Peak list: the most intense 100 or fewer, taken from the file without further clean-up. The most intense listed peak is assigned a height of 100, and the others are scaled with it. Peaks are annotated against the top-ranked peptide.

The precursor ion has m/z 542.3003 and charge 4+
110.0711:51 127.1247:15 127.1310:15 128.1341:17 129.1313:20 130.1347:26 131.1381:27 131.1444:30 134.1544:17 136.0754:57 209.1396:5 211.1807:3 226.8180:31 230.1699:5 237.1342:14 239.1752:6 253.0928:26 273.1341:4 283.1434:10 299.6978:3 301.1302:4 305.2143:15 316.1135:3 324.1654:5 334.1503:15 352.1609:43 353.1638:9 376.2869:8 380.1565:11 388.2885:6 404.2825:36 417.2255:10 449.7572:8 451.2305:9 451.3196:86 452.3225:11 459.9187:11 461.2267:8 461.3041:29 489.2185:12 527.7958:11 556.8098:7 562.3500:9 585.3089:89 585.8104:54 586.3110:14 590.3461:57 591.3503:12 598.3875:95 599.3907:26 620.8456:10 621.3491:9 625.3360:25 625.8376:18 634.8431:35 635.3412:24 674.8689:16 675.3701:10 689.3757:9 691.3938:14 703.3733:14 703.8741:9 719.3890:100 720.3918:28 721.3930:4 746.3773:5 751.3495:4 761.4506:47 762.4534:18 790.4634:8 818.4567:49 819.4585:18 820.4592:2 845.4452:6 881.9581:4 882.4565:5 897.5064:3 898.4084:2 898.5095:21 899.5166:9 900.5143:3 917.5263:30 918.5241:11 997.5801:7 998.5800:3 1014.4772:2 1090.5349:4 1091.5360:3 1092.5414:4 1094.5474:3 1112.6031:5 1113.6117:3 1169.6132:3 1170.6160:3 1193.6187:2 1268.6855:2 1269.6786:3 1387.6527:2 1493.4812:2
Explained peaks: 451.3196 -> y1 | 598.3875 -> y2 | 299.6978 -> y2^2+ | 761.4506 -> y3 | 898.5095 -> y4 | 449.7572 -> y4^2+ | 997.5801 -> y5 | 1112.6031 -> y6 | 556.8098 -> y6^2+ | 625.3360 -> y7^2+ | 417.2255 -> y7^3+ | 674.8689 -> y8^2+ | 881.9581 -> y12^2+ | 404.2825 -> b1 | 461.3041 -> b2 | 590.3461 -> b3 | 719.3890 -> b4 | 818.4567 -> b5 | 917.5263 -> b6 | 527.7958 -> b7^2+ | 1169.6132 -> b8 | 585.3089 -> b8^2+ | 1268.6855 -> b9 | 634.8431 -> b9^2+ | 703.3733 -> b10^2+ | 376.2869 -> a1 | 562.3500 -> a3 | 691.3938 -> a4 | 790.4634 -> a5 | 209.1396 -> int VH-CO | 237.1342 -> int VH | 253.0928 -> int HD | 273.1341 -> int HY-CO | 301.1302 -> int HY | 316.1135 -> int GEE | 352.1609 -> int VHD | 451.2305 -> int VVHD | 489.2185 -> int HDVH | 110.0711 -> immonium H | 136.0754 -> immonium Y | 305.2143 -> whole tag | 127.1247 -> tag reporter | 127.1310 -> tag reporter | 128.1341 -> tag reporter | 129.1313 -> tag reporter | 130.1347 -> tag reporter | 131.1381 -> tag reporter | 131.1444 -> tag reporter | 134.1544 -> tag reporter | 353.1638 -> int VHD iso1 | 452.3225 -> y1 iso1 | 585.8104 -> b8^2+ iso1 | 586.3110 -> b8^2+ iso2 | 591.3503 -> b3 iso1 | 599.3907 -> y2 iso1 | 625.8376 -> y7^2+ iso1 | 635.3412 -> b9^2+ iso1 | 675.3701 -> y8^2+ iso1 | 703.8741 -> b10^2+ iso1 | 720.3918 -> b4 iso1 | 721.3930 -> b4 iso2 | 762.4534 -> y3 iso1 | 819.4585 -> b5 iso1 | 820.4592 -> b5 iso2 | 882.4565 -> y12^2+ iso1 | 899.5166 -> y4 iso1 | 900.5143 -> y4 iso2 | 918.5241 -> b6 iso1 | 998.5800 -> y5 iso1 | 1113.6117 -> y6 iso1 | 1170.6160 -> b8 iso1 | 1269.6786 -> b9 iso1
Hits:
* (+304.21)-VGEEVVHDVHYFK(+304.21) (0.99)
Calculated monoisotopic mass: 2165.1766 Da; Explained intensity: 89%; Source protein: DUF3108 domain-containing protein (Bd1501, Q6MMX2); Location: 151-163; Species: Bdellovibrio bacteriovorus

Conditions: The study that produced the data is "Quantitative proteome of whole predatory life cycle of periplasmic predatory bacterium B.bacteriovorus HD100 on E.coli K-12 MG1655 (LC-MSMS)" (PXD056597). The sample under study is from Bdellovibrio bacteriovorus HD100. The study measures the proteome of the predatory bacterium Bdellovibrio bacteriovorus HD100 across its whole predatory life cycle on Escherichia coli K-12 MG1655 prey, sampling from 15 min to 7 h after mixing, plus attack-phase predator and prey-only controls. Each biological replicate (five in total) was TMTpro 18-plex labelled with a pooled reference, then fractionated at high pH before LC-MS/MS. Sample details: strain: HD100 and K-12 MG1655; material: cell pellet; genotype: wild type; medium: Ca/HEPES buffer. Proteins were subjected to digestion with trypsin. The instrument in this experiment was Orbitrap Fusion Lumos.